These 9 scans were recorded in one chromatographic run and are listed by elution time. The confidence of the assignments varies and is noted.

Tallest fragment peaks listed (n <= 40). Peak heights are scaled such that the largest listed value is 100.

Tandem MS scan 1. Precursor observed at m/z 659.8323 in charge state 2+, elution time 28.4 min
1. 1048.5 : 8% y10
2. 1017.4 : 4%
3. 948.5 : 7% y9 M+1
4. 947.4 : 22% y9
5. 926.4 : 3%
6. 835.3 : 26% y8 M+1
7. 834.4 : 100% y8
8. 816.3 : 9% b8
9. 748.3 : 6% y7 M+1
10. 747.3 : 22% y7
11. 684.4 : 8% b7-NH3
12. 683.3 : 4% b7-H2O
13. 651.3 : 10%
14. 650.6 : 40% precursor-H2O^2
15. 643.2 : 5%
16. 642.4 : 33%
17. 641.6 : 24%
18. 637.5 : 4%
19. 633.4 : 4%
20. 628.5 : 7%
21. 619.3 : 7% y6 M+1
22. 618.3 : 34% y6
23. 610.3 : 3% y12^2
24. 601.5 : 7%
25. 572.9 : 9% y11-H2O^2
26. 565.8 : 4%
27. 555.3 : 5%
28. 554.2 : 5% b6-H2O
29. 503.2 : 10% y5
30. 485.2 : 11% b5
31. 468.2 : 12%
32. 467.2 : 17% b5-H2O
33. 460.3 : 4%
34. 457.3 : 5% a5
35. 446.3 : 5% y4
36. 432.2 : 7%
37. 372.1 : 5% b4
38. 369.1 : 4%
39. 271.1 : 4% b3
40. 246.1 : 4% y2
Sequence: VGNTLSEN[Deamidated]GTVAR (near certain)
Bond coverage: 9 of 12; Precursor neutral mass: 1317.650 Da

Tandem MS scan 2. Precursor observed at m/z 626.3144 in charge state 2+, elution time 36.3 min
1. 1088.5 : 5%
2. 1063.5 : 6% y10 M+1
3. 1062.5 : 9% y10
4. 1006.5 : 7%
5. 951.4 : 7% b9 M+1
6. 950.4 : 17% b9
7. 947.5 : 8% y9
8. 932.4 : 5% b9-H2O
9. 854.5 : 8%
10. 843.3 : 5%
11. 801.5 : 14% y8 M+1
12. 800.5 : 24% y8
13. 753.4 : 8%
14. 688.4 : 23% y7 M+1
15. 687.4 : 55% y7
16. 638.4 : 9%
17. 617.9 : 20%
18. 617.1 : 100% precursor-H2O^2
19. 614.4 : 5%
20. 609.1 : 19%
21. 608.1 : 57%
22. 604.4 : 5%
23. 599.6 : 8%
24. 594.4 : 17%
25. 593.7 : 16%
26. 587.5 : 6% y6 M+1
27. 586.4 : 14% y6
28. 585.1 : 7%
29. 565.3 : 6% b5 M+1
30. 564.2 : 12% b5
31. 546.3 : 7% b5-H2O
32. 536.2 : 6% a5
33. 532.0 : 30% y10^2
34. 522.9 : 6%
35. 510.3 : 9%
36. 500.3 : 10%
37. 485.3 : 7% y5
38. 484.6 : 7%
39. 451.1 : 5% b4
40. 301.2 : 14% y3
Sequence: STDM[Oxidation]ITTAIGPK at M+1 (very likely)
Bond coverage: 7 of 11; Precursor neutral mass: 1250.614 Da (M+1 peak)

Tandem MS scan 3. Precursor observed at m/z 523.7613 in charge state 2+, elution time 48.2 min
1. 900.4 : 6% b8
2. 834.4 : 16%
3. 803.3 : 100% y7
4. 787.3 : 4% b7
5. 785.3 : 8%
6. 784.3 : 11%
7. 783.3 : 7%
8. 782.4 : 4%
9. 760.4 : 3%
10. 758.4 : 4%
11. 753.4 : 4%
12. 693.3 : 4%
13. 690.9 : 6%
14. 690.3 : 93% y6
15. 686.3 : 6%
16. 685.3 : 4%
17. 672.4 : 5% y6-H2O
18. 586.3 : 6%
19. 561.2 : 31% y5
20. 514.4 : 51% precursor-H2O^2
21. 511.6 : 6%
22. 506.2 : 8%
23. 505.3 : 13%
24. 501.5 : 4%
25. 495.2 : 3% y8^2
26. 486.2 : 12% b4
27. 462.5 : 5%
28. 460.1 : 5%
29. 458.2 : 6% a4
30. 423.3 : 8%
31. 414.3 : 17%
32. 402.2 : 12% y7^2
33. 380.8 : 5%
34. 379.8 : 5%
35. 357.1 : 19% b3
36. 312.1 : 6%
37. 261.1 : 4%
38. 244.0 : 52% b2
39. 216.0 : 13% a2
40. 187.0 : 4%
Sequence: GWIEN[Deamidated]GEIK (very likely)
Bond coverage: 6 of 8; Precursor neutral mass: 1045.508 Da

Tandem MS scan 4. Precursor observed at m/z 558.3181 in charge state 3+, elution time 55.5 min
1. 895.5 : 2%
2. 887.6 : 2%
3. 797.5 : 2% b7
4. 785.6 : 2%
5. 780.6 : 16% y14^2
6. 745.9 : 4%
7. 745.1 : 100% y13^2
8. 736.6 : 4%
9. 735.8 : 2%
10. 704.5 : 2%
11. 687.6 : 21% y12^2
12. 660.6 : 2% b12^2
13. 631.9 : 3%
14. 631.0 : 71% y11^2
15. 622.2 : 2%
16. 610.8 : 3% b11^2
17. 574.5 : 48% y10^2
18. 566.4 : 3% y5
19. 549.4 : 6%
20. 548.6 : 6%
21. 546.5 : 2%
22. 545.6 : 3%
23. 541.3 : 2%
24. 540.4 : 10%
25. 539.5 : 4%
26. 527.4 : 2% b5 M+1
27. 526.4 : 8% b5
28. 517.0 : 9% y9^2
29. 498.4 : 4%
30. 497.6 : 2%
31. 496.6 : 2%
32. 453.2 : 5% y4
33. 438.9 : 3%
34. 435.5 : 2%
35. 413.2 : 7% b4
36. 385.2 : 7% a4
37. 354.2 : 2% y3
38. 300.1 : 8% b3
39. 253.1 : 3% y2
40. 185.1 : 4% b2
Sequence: LADLIDRPNVLVTPH (near certain)
Bond coverage: 11 of 14; Precursor neutral mass: 1671.932 Da

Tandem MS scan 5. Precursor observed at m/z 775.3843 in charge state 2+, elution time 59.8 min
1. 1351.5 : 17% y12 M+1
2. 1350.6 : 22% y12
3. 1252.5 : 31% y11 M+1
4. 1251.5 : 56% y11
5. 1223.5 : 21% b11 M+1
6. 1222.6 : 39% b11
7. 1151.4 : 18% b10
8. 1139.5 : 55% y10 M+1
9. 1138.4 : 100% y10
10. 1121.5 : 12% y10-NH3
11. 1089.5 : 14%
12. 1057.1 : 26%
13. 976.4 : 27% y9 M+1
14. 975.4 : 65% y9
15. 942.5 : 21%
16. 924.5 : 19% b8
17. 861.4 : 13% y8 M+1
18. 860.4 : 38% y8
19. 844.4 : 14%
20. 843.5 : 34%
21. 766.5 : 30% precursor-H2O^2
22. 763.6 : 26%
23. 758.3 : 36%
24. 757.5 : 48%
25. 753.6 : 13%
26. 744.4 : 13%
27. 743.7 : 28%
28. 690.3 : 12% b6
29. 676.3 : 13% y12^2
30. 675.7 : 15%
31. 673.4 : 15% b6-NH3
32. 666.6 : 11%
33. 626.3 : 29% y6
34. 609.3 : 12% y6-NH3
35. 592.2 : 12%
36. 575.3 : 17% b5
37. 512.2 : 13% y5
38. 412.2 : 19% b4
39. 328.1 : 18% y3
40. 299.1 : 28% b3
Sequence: AQVIYDSFNLATAH (near certain)
Bond coverage: 9 of 13; Precursor neutral mass: 1548.754 Da

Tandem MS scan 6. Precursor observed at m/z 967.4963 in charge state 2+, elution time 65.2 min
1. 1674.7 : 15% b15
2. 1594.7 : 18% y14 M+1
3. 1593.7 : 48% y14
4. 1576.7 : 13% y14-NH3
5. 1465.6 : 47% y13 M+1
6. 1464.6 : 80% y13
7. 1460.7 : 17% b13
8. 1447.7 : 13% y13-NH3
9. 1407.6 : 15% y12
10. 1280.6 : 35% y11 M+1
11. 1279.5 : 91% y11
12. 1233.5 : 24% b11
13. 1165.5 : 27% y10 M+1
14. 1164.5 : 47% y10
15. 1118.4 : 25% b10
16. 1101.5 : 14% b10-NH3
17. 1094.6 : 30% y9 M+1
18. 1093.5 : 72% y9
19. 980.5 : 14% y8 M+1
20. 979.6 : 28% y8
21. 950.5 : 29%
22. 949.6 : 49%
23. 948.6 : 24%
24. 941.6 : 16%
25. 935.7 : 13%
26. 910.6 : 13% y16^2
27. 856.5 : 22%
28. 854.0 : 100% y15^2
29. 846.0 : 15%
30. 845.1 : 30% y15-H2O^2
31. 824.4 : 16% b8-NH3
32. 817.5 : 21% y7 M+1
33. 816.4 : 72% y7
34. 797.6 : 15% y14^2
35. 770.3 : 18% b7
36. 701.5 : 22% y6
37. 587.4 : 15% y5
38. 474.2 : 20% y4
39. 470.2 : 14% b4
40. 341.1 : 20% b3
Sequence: NLLEGQDANYN[Deamidated]NLTIIK (very likely)
Bond coverage: 14 of 16; Precursor neutral mass: 1932.978 Da

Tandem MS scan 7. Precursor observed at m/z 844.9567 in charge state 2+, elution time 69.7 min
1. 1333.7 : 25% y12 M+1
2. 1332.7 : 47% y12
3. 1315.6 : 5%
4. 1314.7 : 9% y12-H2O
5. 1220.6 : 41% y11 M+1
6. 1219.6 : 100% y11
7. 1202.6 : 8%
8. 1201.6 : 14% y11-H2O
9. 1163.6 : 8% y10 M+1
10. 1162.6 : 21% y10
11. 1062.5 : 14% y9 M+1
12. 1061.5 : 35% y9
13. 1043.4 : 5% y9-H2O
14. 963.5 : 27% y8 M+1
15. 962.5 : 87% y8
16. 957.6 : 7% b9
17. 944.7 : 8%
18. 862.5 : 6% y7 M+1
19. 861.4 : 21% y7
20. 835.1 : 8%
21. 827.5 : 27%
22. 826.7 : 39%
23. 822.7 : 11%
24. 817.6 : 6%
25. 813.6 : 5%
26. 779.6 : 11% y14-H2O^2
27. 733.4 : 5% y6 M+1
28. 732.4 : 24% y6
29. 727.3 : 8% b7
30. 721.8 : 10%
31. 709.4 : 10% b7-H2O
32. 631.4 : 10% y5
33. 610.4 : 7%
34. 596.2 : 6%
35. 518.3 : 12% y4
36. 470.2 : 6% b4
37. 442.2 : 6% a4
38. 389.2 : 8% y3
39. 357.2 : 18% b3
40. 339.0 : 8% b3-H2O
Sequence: LN[Deamidated]QIGTVTETLETIR (likely); or LNQ[Deamidated]IGTVTETLETIR (long shot)
The doubt is over which residue is modified.
Precursor neutral mass: 1687.899 Da

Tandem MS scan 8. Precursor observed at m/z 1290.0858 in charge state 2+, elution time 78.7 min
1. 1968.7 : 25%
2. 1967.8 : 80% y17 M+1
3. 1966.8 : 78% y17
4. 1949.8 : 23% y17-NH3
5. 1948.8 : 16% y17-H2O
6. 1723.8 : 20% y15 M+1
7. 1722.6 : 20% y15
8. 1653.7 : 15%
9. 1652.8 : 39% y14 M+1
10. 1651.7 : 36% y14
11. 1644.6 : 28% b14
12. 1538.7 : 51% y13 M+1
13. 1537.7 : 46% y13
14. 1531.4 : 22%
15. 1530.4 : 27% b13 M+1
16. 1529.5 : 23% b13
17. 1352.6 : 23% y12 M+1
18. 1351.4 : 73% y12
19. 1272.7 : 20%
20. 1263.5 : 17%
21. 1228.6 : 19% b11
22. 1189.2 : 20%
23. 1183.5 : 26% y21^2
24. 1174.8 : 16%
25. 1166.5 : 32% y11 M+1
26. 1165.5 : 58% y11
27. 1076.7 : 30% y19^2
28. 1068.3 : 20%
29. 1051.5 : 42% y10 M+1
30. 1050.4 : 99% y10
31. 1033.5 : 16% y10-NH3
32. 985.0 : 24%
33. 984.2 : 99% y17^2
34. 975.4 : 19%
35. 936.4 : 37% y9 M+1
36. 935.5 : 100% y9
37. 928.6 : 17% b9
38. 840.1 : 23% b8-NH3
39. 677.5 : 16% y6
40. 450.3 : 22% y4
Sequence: NVVDGQPFANWWDN[Deamidated]GSNQVAFGR (very likely); or NVVDGQPFANWWDNGSN[Deamidated]QVAFGR (long shot)
The doubt is over which residue is modified.
Bond coverage: 12 of 22; Precursor neutral mass: 2578.157 Da

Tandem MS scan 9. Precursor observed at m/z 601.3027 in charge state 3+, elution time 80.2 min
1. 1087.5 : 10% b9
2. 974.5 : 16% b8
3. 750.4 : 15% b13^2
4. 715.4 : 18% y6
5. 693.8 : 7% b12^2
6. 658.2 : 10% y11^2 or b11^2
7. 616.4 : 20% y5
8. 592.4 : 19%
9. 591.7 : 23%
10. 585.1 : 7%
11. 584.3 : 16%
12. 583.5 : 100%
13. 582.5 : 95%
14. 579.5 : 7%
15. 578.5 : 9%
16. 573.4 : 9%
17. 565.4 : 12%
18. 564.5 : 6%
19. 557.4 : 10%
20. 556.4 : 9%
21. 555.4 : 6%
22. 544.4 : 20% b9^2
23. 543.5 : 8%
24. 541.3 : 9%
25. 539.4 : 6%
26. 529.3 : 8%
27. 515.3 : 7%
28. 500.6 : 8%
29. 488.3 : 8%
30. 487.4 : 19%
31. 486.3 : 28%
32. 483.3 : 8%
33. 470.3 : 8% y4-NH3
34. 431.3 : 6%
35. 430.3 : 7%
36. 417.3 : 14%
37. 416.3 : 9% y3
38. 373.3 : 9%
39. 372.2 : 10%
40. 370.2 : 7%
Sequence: N[Deamidated]NEEPFEILVEAIQR (toss-up); or NN[Deamidated]EEPFEILVEAIQR (toss-up)
The doubt is over which residue is modified.
Precursor neutral mass: 1800.886 Da

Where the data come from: Protease for the digest: trypsin. Acquired on LTQ Orbitrap Velos with CID. Fragments were measured at unit resolution, so match them within 0.5 m/z.